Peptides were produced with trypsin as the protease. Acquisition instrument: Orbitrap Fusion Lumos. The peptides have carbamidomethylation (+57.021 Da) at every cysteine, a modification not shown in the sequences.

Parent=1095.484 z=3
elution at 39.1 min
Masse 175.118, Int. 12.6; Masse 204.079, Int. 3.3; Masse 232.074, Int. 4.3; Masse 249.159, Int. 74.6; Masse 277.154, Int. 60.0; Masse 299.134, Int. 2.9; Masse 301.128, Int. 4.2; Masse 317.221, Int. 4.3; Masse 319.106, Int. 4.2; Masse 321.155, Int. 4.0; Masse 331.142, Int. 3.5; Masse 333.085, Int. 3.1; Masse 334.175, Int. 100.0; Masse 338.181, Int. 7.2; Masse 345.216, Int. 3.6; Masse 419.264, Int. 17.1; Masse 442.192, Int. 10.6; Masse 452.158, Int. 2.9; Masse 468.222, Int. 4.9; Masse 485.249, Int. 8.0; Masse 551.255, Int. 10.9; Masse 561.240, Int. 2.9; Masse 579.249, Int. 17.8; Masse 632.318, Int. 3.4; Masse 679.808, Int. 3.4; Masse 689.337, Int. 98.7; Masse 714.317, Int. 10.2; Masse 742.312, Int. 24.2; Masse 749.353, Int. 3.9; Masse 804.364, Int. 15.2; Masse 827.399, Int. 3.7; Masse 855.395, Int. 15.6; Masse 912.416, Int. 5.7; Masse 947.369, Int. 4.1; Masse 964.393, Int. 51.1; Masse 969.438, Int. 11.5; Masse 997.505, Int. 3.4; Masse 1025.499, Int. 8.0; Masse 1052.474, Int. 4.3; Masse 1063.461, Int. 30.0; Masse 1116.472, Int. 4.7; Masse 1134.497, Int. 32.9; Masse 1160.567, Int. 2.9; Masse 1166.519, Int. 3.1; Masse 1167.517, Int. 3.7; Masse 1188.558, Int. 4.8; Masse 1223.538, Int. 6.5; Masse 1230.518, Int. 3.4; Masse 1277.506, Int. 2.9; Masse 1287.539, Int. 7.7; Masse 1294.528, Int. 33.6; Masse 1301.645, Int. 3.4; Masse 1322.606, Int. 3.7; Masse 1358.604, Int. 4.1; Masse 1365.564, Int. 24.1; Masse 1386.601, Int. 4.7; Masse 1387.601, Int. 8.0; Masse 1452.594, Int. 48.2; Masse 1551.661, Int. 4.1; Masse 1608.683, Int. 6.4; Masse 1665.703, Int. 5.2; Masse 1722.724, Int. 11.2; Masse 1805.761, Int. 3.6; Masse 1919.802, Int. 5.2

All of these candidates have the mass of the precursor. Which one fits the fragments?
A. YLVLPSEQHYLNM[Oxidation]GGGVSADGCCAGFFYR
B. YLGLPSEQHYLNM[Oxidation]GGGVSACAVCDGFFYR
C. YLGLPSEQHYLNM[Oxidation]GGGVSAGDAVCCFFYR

Candidate B: YLGLPSEQHYLNM[Oxidation]GGGVSACAVCDGFFYR.

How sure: almost certain
Peaks accounted for:
- y1, 175.12
- internal AC-CO, 204.08
- internal AC, 232.07
- a2, 249.16
- b2, 277.15
- internal HY, 301.13
- internal NM[Oxidation]G, 319.11
- y2-NH3, 321.16
- internal CAV, 331.14
- internal CDG, 333.09
- b3, 334.18
- y2, 338.18
- internal PSEQ, 442.19
- y3-NH3, 468.22
- y3, 485.25
- internal PSEQH, 579.25
- y4, 632.32
- y5, 689.34
- internal PSEQHY, 742.31
- y6, 804.36
- y7-NH3, 947.37
- y7, 964.39
- a9, 997.51
- b9, 1025.50
- y8, 1063.46
- y9, 1134.50
- a10, 1160.57
- b10, 1188.56
- y10-NH3, 1277.51
- y10, 1294.53
- b11, 1301.65
- y11, 1365.56
- y12, 1452.59
- y13, 1551.66
- y14, 1608.68
- y15, 1665.70
- y16, 1722.72
- y17-CH4SO, 1805.76
- y18-CH4SO, 1919.80